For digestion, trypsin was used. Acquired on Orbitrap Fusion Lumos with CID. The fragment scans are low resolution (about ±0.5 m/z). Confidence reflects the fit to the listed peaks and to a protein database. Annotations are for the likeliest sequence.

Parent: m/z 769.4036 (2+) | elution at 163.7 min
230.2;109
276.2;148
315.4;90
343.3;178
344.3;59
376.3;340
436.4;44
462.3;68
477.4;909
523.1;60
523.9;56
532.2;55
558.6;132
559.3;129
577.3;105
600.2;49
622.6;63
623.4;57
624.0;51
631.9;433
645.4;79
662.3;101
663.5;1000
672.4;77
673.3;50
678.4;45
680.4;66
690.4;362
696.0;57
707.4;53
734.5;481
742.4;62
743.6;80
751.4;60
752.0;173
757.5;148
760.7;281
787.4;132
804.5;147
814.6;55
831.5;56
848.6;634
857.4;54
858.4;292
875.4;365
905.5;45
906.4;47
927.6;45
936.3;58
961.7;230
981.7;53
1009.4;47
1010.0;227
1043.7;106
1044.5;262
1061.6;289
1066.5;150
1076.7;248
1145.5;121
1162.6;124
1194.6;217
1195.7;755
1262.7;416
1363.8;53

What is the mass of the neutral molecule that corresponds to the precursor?
Result 1536.793 Da; calc: (m/z − 1.00728) × 2.

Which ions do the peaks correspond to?
663.5 → y3
477.4 → y2
848.6 → y5
734.5 → y4
631.9 → y8²⁺
1262.7 → y8
875.4 → b7
690.4 → b5
376.3 → y1
858.4 → b7-NH3
1061.6 → b8
760.7 → precursor-H2O²⁺
1044.5 → b8-NH3
1076.7 → y7
961.7 → y6
276.2 → b2
804.5 → b6
787.4 → b6-NH3
1162.6 → b9
1145.5 → b9-NH3
1043.7 → b8-H2O
577.3 → b4
645.4 → y3-H2O
672.4 → b5-H2O
462.3 → b3
696.0 → y9²⁺
831.5 → y5-NH3
857.4 → b7-H2O

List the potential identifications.
FQWDLNAWTK[TMT6plex] (99%)